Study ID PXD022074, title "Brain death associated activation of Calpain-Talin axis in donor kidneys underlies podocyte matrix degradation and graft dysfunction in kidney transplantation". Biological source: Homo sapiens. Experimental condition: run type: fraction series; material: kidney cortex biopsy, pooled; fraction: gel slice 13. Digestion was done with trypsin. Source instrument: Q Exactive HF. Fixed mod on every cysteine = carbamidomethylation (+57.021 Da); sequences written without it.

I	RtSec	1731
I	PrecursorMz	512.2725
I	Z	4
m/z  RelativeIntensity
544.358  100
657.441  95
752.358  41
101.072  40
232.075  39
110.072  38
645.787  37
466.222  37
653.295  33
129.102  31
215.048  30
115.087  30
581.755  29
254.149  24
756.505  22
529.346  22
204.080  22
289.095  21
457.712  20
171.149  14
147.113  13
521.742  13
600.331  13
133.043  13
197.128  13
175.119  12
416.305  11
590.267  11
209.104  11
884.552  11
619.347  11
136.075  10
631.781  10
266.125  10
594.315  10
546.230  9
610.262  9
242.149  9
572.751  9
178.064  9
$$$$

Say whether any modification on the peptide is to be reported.
No, none to report.

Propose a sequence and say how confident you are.
ACQLAHQHTDQVIQLRK, probability 99%

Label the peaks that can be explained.
  147.113 y1+
  416.305 y3+
  544.358 y4+
  657.441 y5+
  756.505 y6+
  884.552 y7+
  619.347 y10++
  232.075 b2+
  581.755 b10++
  645.787 b11++
  129.102 y1-H2O+
  572.751 b10-H2O++
  204.080 a2+
  209.104 internal AH
  242.149 internal QL
  266.125 internal HQ
  289.095 internal CQ
  101.072 imm(Q)
  110.072 imm(H)
  133.043 imm(C(cam))

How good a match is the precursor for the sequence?
We calculate m/z 512.2720, so the error is +1.0 ppm.

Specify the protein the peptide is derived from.
Cytochrome P450 4A11 (CYP4A11, Q02928), residues 255 to 271; number of other genes with the same peptide: 1.

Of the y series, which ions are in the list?
y1, y3, y4, y5, y6, y7 and y10.